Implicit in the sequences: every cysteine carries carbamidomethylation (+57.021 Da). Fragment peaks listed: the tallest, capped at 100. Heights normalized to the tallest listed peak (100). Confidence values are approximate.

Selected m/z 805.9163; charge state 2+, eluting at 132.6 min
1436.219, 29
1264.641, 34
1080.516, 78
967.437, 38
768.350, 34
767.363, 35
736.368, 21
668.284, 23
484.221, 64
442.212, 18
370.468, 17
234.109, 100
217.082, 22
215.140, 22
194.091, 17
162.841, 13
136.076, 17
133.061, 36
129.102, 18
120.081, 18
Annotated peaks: {"133.061": "y1+ +N", "234.109": "y2+ +T", "668.284": "b6+", "767.363": "b7+ +V", "967.437": "b9+ +EA", "484.221": "b9++", "1080.516": "b10+ +L", "1264.641": "b12+ +IA", "217.082": "y2-NH3+", "215.140": "int LT"}
Call: EHMGNVVEALIALTN
Confidence in the match: 99%
Could also be: none in contention
Modified residues: none
Molecular formula: C69H115N19O23S
Explained intensity: 69%
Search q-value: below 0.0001
Measured neutral mass: 1609.818 Da
Order not fixed by the main ion series: E1-V6, E8-A9, I11-A12

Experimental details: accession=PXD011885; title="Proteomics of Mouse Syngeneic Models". Species: Mus musculus. Sample conditions: strain: A20; tumor type: B cell lymphoma; extract: membrane-enriched fraction. Digestion of the proteins employed trypsin. Fragment spectra were generated by HCD and measured on Q Exactive.